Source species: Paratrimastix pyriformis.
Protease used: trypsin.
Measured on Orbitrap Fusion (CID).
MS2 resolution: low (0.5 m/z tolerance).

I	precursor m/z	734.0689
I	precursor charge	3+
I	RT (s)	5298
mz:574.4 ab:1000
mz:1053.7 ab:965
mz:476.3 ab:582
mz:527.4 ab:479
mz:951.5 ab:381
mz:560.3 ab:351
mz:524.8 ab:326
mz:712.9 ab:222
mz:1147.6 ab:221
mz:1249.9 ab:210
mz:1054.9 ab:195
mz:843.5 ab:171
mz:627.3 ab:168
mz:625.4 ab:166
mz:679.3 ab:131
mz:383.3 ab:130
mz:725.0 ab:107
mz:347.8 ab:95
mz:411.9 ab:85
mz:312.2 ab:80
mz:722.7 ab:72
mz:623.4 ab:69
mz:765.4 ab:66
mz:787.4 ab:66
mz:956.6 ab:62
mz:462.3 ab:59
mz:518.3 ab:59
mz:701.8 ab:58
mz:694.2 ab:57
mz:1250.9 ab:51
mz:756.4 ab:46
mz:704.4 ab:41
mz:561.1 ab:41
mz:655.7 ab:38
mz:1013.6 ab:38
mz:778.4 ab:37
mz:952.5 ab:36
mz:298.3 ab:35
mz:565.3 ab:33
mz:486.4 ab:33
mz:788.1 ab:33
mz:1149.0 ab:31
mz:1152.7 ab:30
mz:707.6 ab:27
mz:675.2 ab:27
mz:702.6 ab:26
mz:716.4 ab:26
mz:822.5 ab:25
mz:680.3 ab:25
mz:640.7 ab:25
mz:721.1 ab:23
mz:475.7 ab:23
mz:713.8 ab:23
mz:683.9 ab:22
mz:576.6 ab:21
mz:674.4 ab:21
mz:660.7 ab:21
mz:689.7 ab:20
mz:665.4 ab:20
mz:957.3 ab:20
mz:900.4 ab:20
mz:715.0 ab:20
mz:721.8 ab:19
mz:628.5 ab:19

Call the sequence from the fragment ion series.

Precursor: m/z 734.0689; charge: 3+; neutral mass: 2199.185 Da.

y ladder from the C-terminus, baseline water + proton = 19.018:
y? 627.3: +608.3 = an open gap
y? 756.4: +129.1 = E
y? 843.5: +87.1 = S
y? 956.6: +113.1 = L/I
y? 1053.7: +97.1 = P
y? 1152.7: +99.0 = V
y? 1249.9: +97.2 = P
Spacing between the final y ion and MH+: 950.3 = an open gap

We read the b series from the N-terminus, starting from a proton (1.007):
b2 486.4: +485.4 = maybe Q + Q, after taking off the terminal +229.16
b3 623.4: +137.0 = H
b5 765.4: +142.0 = maybe A + A
b6 822.5: +57.1 = G
b7 951.5: +129.0 = E
b9 1147.6: +196.1 = a gap that fits P + V (order open)

Together the steps give [485.4 Da]H[142.0 Da]GEPVPLSE[608.3 Da], with each open stretch written as its mass. L stands for leucine or isoleucine, which have the same mass.

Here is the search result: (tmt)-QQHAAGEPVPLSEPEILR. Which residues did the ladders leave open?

(tmt)-QQ accounts for the 485.4 gap (calc. 485.280).
AA accounts for the 142.0 gap (calc. 142.074).
PEILR accounts for the 608.3 gap (calc. 608.365).
Whole peptide: calculated 2199.185 Da, measured 2199.185.

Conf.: 0.99
Ions assigned: 574.4 = b9²⁺, 1053.7 = y9, 476.3 = b7²⁺, 527.4 = y9²⁺, 951.5 = b7, 524.8 = b8²⁺, 1147.6 = b9, 1249.9 = y11, 843.5 = y7, 627.3 = y5, 625.4 = y11²⁺, 679.3 = b11²⁺, 383.3 = y3-H2O or b5²⁺, 347.8 = b4²⁺, 411.9 = b6²⁺, 312.2 = b3²⁺, 623.4 = b3, 765.4 = b5, 787.4 = b13²⁺, 956.6 = y8, 1250.9 = y11 M+1, 756.4 = y6, 1013.6 = b17²⁺, 952.5 = b7 M+1, 486.4 = b2, 1152.7 = y10, 822.5 = b6, 628.5 = y5 M+1